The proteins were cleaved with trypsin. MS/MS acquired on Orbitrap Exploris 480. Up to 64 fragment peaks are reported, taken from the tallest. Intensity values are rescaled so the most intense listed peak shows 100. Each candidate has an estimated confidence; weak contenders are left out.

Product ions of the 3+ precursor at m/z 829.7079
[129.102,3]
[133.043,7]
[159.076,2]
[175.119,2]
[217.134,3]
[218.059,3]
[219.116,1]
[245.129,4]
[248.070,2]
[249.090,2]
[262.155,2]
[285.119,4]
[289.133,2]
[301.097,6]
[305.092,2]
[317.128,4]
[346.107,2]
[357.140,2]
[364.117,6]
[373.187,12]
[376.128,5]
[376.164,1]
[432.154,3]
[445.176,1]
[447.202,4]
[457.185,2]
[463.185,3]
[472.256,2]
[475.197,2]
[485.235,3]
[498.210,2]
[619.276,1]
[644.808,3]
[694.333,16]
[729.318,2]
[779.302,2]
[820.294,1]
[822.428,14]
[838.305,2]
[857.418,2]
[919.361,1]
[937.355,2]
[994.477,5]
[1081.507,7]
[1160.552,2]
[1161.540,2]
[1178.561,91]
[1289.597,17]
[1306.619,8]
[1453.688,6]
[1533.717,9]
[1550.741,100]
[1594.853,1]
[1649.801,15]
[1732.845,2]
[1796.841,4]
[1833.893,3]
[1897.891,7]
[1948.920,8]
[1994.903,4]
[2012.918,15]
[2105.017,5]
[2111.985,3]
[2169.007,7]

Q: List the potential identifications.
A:
1) ASC[Carbamidomethyl]GVDTM[Oxidation]VPFQPSGDKPVYC[Carbamidomethyl]R - secure

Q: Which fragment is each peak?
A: 133.043 -> imm(C(cam)), 159.076 -> b2, 175.119 -> y1, 217.134 -> int. PF-CO, 218.059 -> int. C[Carbamidomethyl]G, 245.129 -> int. PF, 248.070 -> int. SC[Carbamidomethyl], 249.090 -> int. TM[Oxidation], 301.097 -> b3-H2O, 305.092 -> int. SC[Carbamidomethyl]G, 317.128 -> int. C[Carbamidomethyl]GV, 346.107 -> int. DTM[Oxidation]-H2O, 357.140 -> int. PSGD, 364.117 -> int. DTM[Oxidation], 373.187 -> int. PFQ, 376.128 -> b4, 432.154 -> int. C[Carbamidomethyl]GVD, 447.202 -> a5, 457.185 -> b5-H2O, 463.185 -> int. VDTM[Oxidation], 472.256 -> int. VPFQ, 475.197 -> b5, 485.235 -> int. PSGDK, 498.210 -> y3, 644.808 -> y11-H2O(2+), 694.333 -> y5, 820.294 -> b8-H2O, 822.428 -> y6, 838.305 -> b8, 919.361 -> b9-H2O, 994.477 -> y8, 1081.507 -> y9, 1160.552 -> y10-H2O, 1161.540 -> y10-NH3, 1178.561 -> y10, 1289.597 -> y11-NH3, 1306.619 -> y11, 1453.688 -> y12, 1533.717 -> y13-NH3, 1550.741 -> y13, 1649.801 -> y14, 1732.845 -> y15-CH4SO, 1796.841 -> y15, 1833.893 -> y16-CH4SO, 1897.891 -> y16, 1948.920 -> y17-CH4SO, 1994.903 -> y17-H2O, 2012.918 -> y17, 2105.017 -> y19-CH4SO, 2111.985 -> y18, 2169.007 -> y19

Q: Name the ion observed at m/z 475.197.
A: Peak m/z 475.197 -> b5: the first 5 residues (ASCGV), charge 1+.